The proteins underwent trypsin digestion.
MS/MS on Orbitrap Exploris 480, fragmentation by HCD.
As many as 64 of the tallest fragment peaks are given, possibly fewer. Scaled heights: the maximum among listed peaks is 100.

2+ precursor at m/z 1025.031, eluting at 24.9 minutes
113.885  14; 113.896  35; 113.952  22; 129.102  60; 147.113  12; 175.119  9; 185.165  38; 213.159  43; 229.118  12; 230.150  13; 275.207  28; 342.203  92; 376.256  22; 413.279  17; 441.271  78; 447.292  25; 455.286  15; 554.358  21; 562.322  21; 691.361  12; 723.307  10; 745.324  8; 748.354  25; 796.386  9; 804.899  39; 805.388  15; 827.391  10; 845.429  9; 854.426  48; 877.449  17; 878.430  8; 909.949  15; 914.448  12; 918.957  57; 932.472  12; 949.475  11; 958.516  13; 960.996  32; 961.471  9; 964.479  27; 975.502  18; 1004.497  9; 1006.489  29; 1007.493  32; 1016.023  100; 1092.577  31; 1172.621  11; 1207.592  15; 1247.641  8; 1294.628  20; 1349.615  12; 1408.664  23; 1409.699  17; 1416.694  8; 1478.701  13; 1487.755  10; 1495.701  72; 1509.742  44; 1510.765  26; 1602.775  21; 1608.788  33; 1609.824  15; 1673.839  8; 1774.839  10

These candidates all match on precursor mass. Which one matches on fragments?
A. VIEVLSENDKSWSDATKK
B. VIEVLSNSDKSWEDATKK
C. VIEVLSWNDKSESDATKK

B, that is, VIEVLSNSDKSWEDATKK.

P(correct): 99%
Fragment matches: y1-H2O (129.102) | y1 (147.113) | a2 (185.165) | b2 (213.159) | int. EV (229.118) | int. TK (230.150) | y2 (275.207) | b3 (342.203) | y3 (376.256) | a4 (413.279) | b4 (441.271) | y4 (447.292) | int. IEVL (455.286) | b5 (554.358) | y5 (562.322) | y6 (691.361) | y13²⁺ (748.354) | y14-NH3²⁺ (796.386) | y14²⁺ (804.899) | y15-H2O²⁺ (845.429) | y15²⁺ (854.426) | y7 (877.449) | y16-H2O²⁺ (909.949) | y16²⁺ (918.957) | y8 (964.479) | y17²⁺ (975.502) | p-H2O²⁺ (1016.023) | y9 (1092.577) | b11 (1172.621) | y10 (1207.592) | y11 (1294.628) | y12 (1408.664) | y13-NH3 (1478.701) | b13 (1487.755) | y13 (1495.701) | b14 (1602.775) | y14 (1608.788) | b16 (1774.839)